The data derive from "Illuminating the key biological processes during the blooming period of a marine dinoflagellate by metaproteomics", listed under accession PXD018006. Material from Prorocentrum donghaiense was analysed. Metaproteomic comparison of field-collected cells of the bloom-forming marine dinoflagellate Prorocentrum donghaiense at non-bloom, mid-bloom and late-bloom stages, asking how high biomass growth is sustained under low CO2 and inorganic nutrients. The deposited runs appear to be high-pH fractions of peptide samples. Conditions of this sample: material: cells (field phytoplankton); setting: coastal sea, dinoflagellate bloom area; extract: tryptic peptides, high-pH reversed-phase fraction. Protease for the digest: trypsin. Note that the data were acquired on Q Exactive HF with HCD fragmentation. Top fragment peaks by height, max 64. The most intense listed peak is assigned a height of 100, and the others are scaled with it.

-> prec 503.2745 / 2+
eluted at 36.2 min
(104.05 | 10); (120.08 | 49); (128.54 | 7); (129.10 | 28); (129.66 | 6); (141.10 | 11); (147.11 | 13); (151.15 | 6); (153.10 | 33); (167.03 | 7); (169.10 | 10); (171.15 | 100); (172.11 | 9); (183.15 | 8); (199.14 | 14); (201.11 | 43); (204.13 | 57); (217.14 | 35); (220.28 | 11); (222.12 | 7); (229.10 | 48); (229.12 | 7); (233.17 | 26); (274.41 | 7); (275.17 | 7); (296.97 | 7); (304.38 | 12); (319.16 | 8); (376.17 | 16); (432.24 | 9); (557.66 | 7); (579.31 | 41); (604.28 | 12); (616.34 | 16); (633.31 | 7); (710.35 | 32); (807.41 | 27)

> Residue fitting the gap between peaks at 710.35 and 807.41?
Observed difference: 97.06. Matching residue: proline (P). Residue mass: 97.05.

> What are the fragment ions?
147.11,y1
204.13,y2
319.16,y3
432.24,y4
579.31,y5
710.35,y6
807.41,y7
199.14,b2
129.10,y1-H2O
171.15,a2
201.11,internal PM-CO
229.10,internal PM
376.17,internal PMF
604.28,internal PMFLD
104.05,imm(M)
120.08,imm(F)

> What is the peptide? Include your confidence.
VVPMFLDGK
Match probability: 99%